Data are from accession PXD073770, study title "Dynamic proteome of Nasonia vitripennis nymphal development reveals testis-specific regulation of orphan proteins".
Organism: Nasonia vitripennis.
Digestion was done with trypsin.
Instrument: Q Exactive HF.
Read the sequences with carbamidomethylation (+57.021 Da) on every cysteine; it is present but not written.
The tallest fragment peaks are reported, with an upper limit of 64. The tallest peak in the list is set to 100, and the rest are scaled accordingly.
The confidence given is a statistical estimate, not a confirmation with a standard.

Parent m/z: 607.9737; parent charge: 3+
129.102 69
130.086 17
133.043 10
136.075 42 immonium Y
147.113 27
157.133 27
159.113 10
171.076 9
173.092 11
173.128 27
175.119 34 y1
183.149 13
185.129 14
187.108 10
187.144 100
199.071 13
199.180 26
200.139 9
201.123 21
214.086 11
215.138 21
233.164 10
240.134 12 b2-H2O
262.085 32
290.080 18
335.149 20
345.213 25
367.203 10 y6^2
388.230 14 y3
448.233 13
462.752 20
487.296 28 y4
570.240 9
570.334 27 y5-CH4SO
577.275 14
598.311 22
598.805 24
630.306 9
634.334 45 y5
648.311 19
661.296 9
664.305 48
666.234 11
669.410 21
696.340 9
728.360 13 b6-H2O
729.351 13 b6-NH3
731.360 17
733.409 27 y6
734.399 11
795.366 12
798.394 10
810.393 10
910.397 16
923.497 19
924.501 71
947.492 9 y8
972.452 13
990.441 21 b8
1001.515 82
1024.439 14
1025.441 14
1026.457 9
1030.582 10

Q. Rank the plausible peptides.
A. EKYPEVEDVVM[Oxidation]VNVR
Confidence: near certain, 99%
Likely also present: ERQSFFDNMSECIR, charge 3, m/z 606.94; its peaks: 448.23 is y3, 577.28 is y4, 648.31 is b5, 664.31 is y5